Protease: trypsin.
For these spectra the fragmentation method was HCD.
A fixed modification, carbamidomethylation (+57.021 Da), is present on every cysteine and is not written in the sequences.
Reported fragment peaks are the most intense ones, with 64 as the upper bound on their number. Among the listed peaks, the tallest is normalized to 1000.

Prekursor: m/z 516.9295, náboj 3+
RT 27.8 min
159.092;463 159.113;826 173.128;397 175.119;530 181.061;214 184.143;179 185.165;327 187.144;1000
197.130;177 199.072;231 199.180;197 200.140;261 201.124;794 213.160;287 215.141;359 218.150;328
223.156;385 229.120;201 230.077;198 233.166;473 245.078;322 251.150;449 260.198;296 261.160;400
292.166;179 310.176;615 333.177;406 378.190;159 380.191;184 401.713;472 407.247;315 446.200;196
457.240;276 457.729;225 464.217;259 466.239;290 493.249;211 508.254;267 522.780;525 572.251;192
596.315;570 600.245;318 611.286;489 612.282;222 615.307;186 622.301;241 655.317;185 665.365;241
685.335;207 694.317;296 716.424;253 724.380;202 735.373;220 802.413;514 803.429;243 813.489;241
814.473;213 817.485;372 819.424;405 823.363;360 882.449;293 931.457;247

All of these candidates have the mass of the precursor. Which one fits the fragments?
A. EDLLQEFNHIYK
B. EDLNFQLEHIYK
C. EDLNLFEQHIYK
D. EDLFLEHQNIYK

Option D. Matching the b and y ions to the spectrum gives 3 for A, 3 for B, 3 for C and 9 for D.

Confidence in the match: almost certain, 99%
Annotated peaks:
| m/z | ion |
|---|---|
| 245.08 | b2 |
| 292.17 | y2-H2O |
| 310.18 | y2 |
| 401.71 | y6^2 |
| 457.73 | y7-NH3^2 |
| 466.24 | y7^2 |
| 508.25 | int. LEHQ |
| 522.78 | y8^2 |
| 596.32 | y9^2 |
| 665.37 | y5 |
| 802.41 | y6 |
| 931.46 | y7 |